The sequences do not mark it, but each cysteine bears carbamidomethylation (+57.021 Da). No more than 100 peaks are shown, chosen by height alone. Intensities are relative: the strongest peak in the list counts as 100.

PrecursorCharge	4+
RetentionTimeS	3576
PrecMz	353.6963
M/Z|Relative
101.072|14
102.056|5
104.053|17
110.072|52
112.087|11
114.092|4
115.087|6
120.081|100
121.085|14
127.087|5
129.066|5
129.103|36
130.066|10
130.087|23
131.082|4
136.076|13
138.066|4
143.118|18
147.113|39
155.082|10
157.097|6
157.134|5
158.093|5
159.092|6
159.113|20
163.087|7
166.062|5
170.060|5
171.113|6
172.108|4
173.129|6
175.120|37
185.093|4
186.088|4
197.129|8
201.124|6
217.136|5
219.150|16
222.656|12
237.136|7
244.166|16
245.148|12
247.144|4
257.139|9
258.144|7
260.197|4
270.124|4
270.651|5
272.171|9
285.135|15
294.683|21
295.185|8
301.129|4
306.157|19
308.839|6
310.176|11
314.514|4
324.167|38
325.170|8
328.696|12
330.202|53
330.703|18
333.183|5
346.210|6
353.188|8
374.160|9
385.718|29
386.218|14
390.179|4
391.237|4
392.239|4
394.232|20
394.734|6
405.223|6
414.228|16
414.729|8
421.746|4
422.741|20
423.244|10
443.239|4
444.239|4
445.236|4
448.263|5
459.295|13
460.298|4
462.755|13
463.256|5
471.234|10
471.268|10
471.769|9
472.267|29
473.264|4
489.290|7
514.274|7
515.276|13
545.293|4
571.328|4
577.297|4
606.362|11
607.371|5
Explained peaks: 175.12 (y1) | 489.29 (y4) | 245.15 (y4(2+)) | 294.68 (y5(2+)) | 330.20 (y6(2+)) | 394.23 (y7(2+)) | 422.74 (y8(2+)) | 471.27 (y9(2+)) | 314.51 (y9(3+)) | 324.17 (b3) | 471.23 (b4) | 158.09 (y1-NH3) | 472.27 (y4-NH3) | 571.33 (y5-NH3) | 385.72 (y7-NH3(2+)) | 414.23 (y8-NH3(2+)) | 462.76 (y9-NH3(2+)) | 306.16 (b3-H2O) | 159.11 (a2) | 443.24 (a4) | 127.09 (int(PG-CO)) | 129.10 (int(VG-CO)) | 143.12 (int(AV-CO)) | 155.08 (int(PG)) | 157.10 (int(VG)) | 171.11 (int(AV)) | 186.09 (int(GQ)) | 237.14 (int(VH)) | 257.14 (int(HF-CO)) | 258.14 (int(VGT)) | 285.14 (int(HF)) | 101.07 (Q immonium) | 110.07 (H immonium) | 112.09 (R-NH3 immonium) | 120.08 (F immonium) | 121.09 (F immonium isotope) | 295.19 (y5(2+) isotope) | 325.17 (b3 isotope) | 330.70 (y6(2+) isotope) | 386.22 (y7-NH3(2+) isotope) | 394.73 (y7(2+) isotope) | 414.73 (y8-NH3(2+) isotope) | 423.24 (y8(2+) isotope) | 463.26 (y9-NH3(2+) isotope) | 471.77 (y9(2+) isotope)
Shortlist:
1. SVHFPGQAVGTRR - 0.99
Mass error: +5.7 ppm
Matched intensity: 65%
Taxon: Homo sapiens
Observed mass: 1410.756 Da

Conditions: This one is from Homo sapiens. Sample conditions: material: cell line; strain: IGROV1CP. Enzyme used for proteolysis: trypsin. Note that fragmentation was by HCD.